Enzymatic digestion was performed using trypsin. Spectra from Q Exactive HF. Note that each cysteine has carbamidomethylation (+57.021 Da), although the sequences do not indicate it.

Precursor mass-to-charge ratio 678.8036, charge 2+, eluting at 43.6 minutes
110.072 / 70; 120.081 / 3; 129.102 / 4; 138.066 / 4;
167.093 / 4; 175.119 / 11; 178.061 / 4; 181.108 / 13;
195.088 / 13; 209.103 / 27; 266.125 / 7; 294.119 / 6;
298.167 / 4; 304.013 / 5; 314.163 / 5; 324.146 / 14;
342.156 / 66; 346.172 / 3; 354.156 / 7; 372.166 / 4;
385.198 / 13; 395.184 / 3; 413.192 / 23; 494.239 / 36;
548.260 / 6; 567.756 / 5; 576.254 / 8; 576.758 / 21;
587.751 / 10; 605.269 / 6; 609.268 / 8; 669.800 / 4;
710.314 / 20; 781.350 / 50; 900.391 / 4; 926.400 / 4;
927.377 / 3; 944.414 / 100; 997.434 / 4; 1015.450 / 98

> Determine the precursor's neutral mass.
The expression (m/z − 1.00728) × 2 evaluates to 1355.593 Da.

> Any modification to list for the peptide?
Nope.

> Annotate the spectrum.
[(175.119, "y1 +R"), (494.239, "y4 +MTS"), (609.268, "y5 +D"), (710.314, "y6 +T"), (781.350, "y7 +A"), (944.414, "y8 +Y"), (1015.450, "y9 +A"), (576.758, "y10++ +H"), (605.269, "y11++ +G"), (342.156, "b3 +FGH"), (413.192, "b4 +A"), (576.254, "b5 +Y"), (346.172, "y3-NH3"), (926.400, "y8-H2O"), (997.434, "y9-H2O"), (567.756, "y10-H2O++"), (395.184, "b4-H2O"), (314.163, "a3"), (385.198, "a4"), (548.260, "a5"), (669.800, "prec-H2O++"), (167.093, "internal GH-CO"), (181.108, "internal HA-CO"), (195.088, "internal GH"), (209.103, "internal HA"), (266.125, "internal GHA"), (372.166, "internal HAY"), (110.072, "immonium H"), (120.081, "immonium F")]

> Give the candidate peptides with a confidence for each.
FGHAYATDMTSR (prob. 0.99)

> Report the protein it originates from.
Truncated flagellin modification protein (pseA, A0AAI8QFV6), residues 286 to 297; it is shared, with other genes numbering 1.

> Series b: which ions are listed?
b3, b4 and b5.

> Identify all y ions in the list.
y1, y4, y5, y6, y7, y8, y9, y10 and y11.

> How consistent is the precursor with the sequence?
Computed m/z 678.8037, giving -0.1 ppm error.